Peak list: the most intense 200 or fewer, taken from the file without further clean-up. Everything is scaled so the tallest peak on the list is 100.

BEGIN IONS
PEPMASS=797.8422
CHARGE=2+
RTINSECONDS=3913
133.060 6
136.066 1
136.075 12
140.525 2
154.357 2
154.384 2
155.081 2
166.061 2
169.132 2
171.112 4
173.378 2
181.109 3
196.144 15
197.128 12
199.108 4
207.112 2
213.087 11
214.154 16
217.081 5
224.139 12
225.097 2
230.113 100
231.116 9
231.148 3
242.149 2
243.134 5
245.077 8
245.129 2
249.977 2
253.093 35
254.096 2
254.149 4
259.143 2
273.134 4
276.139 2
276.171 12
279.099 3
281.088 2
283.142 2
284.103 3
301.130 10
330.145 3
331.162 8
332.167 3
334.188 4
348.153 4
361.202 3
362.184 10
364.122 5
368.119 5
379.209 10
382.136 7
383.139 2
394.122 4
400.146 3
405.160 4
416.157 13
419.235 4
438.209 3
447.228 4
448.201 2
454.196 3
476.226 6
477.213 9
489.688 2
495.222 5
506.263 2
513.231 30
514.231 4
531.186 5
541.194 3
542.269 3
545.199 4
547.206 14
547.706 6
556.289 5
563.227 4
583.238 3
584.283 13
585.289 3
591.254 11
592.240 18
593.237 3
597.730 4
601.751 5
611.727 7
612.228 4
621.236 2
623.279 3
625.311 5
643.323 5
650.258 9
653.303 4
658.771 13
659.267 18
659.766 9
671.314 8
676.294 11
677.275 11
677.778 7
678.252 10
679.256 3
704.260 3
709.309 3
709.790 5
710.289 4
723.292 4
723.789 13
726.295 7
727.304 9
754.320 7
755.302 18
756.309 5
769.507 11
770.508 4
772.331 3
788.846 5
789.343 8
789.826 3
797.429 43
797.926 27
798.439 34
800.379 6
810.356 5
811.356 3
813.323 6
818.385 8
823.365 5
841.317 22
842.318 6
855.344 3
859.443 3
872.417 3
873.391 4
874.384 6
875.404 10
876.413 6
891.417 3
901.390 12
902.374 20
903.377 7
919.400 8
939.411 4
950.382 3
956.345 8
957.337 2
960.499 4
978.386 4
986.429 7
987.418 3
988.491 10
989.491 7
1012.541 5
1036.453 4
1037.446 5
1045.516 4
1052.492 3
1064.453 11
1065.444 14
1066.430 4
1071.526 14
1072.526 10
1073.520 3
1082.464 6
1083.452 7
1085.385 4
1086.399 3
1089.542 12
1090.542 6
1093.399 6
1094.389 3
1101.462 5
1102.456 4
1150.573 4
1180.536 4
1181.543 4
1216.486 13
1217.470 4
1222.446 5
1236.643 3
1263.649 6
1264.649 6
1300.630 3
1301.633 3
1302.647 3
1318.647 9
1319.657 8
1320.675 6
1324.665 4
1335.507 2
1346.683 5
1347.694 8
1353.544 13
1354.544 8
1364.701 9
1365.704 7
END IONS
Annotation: 513.231 is y4 | 676.294 is y5 +Y | 823.365 is y6 +F | 986.429 is y7 +Y | 1101.462 is y8 +D | 1216.486 is y9 +D | 1353.544 is y10 +H | 677.275 is y10++ | 242.149 is b2 +QL | 379.209 is b3 +H | 772.331 is b6 +DDY | 919.400 is b7 +F | 1082.464 is b8 +Y | 243.134 is y2-H2O | 495.222 is y4-H2O | 1083.452 is y8-H2O | 224.139 is b2-H2O | 361.202 is b3-H2O | 362.184 is b3-NH3 | 476.226 is b4-H2O | 477.213 is b4-NH3 | 591.254 is b5-H2O | 592.240 is b5-NH3 | 754.320 is b6-H2O | 755.302 is b6-NH3 | 901.390 is b7-H2O | 902.374 is b7-NH3 | 1064.453 is b8-H2O | 1065.444 is b8-NH3 | 601.751 is b9-NH3++ | 658.771 is b10-H2O++ | 659.267 is b10-NH3++ | 723.292 is b11-H2O++ | 723.789 is b11-NH3++ | 214.154 is a2 | 788.846 is precursor-H2O++ | 368.119 is HDD internal | 382.136 is HDE internal | 416.157 is YHD internal | 448.201 is FYH internal | 531.186 is HDDY internal | 541.194 is DDYF internal | 545.199 is YHDE internal | 563.227 is FYHD internal | 136.075 is Imm-Y | 383.139 is HDE internal iso1 | 514.231 is y4 iso1 | 659.766 is b10-NH3++ iso1 | 677.778 is y10++ iso1 | 756.309 is b6-NH3 iso1 | 789.343 is precursor-H2O++ iso1 | 903.377 is b7-NH3 iso1 | 1102.456 is y8 iso1 | 1354.544 is y10 iso1
Proposed peptide: QLHDDYFYHDEL, secure
Formula: C73H95N17O24 | Theoretical neutral mass: 1593.6736 Da | Error: -2.3 ppm | Protein match: Reticulocalbin-2 (RCN2, Q14257) | Taxon: Homo sapiens | Order not fixed by the main ion series: Q1-L2, H9-L12

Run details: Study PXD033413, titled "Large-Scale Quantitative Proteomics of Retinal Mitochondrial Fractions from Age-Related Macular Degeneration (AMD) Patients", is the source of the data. The material is from Homo sapiens. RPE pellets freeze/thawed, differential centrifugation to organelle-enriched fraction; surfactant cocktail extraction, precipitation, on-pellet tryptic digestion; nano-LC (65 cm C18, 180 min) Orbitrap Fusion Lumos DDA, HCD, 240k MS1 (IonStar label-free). Recorded for this sample: material: retinal pigment epithelium, organelle-enriched fraction; clinical group: no AMD (Minnesota Grading System stage 1). Protein digestion was performed with trypsin. Source instrument: Orbitrap Fusion Lumos.